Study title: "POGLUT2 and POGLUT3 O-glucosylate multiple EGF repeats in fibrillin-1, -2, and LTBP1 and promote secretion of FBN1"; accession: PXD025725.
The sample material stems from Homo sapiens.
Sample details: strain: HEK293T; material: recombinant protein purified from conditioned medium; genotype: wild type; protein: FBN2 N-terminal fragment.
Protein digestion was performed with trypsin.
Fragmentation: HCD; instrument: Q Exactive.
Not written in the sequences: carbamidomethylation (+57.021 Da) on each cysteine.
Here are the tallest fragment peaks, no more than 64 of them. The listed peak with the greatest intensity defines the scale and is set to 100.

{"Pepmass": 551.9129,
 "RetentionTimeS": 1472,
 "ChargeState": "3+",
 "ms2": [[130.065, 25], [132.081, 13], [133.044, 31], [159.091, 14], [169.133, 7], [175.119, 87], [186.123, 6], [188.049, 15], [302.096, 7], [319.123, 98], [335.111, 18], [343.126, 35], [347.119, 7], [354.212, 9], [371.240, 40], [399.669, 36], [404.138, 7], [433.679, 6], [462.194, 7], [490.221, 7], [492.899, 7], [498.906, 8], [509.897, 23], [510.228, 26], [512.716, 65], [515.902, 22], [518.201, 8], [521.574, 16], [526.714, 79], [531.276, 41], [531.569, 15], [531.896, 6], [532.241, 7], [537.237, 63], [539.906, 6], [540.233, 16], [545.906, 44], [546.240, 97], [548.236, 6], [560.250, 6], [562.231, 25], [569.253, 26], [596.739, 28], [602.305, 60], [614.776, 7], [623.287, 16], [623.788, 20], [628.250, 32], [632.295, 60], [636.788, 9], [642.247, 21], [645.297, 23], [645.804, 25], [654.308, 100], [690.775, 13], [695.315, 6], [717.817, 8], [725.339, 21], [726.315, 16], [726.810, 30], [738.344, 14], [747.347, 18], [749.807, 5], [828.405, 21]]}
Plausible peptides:
- CWGIGTIPEACPVR with a calcium ion in place of two protons (+37.947 Da) (unlocalised) (0.90)
Source protein: Fibrillin-2 (FBN2, P35556)
Position in protein: 395-408
Ions assigned: y1 = 175.119, y3 = 371.240, y3++ = 186.123, y4 = 531.276, y5 = 602.305, y7++ = 433.679, y8++ = 490.221, y10++ = 569.253, y12++ = 654.308, y13++ = 747.347, b2 = 347.119, b3 = 404.138, y3-NH3 = 354.212, y10-H2O++ = 560.250, y12-H2O++ = 645.297, y13-H2O++ = 738.344, a1 = 133.044, a2 = 319.123, precursor-H2O+++ = 545.906, precursor-NH3+++ = 546.240, Imm-W = 159.091, y12-H2O++ isotope = 645.804